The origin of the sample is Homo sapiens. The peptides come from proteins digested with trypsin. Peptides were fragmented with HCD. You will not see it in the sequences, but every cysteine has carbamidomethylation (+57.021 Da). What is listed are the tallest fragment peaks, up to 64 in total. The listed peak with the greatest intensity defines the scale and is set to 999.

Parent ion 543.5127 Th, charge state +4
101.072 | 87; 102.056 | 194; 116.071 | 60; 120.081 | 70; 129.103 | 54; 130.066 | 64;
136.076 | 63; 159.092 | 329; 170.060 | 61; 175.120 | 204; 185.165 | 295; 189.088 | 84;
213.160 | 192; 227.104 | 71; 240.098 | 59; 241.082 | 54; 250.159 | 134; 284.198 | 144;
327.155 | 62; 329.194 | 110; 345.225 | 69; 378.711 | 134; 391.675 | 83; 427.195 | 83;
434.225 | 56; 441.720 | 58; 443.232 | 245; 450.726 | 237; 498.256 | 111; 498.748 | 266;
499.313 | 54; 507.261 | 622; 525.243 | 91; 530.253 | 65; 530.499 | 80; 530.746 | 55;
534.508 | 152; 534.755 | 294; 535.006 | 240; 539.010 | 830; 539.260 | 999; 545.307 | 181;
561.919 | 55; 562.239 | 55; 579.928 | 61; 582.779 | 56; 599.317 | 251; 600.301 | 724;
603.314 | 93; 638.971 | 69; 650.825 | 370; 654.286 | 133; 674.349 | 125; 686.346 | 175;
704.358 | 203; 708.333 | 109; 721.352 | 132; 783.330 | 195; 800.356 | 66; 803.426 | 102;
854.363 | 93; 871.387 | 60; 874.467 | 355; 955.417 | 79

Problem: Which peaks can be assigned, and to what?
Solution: y1 +R 175.120, y4 +APR 499.313, y4(2+) 250.159, y6(2+) +QE 378.711, y7(2+) +E 443.232, y8(2+) +Q 507.261, y9(2+) +W 600.301, y10(2+) +T 650.825, y11(2+) +A 686.346, y15(3+) 638.971, b6 800.356, b7 +A 871.387, y8-18(2+) 498.256, y8-17(2+) 498.748, b2-17 240.098, b4-17 525.243, b5-17 654.286, b5-18(2+) 327.155, b6-17 783.330, b6-18(2+) 391.675, b7-17 854.363, b7-18(2+) 427.195, b8-17 955.417, a1 101.072, precursor-18(4+) 539.010, precursor-17(4+) 539.260, Imm-E 102.056, Imm-W 159.092

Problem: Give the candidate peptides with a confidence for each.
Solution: {"QQREEEATWQEQEAPRR": "99%"}

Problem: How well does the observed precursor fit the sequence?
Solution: Calculated m/z: 543.5111; error: +3.0 ppm.